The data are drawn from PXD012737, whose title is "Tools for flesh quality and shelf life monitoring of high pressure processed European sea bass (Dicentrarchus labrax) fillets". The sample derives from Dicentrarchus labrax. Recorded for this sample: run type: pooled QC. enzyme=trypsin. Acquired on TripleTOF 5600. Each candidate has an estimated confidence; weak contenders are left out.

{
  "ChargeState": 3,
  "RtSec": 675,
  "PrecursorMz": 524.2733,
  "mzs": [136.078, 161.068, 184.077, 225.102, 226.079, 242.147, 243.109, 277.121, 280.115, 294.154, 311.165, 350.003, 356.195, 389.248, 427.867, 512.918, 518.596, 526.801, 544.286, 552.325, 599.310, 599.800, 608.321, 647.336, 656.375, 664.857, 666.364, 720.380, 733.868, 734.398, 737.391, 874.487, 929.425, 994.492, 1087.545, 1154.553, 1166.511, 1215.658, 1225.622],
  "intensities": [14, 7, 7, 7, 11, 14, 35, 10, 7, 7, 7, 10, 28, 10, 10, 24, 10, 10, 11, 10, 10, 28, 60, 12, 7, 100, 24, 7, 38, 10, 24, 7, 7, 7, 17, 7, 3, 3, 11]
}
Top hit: NQIQVNHANYITR, 0.99
Modified residues: none
Elemental formula: C67H107N23O21
Theoretical neutral mass: 1569.8012 Da
Mass error: -2.0 ppm
Share of listed intensity explained: 63%
Bonds covered: 6 of 12
Organism: Dicentrarchus labrax
Labelled peaks:
136.078,imm(Y)
225.102,b2-H2O
226.079,b2-NH3
243.109,b2
356.195,b3
389.248,y3
518.596,precursor-NH3 3+
544.286,y9 2+
599.310,y10-H2O 2+
599.800,y10-NH3 2+
608.321,y10 2+
664.857,y11 2+
666.364,y5
720.380,y6-NH3
737.391,y6
1087.545,y9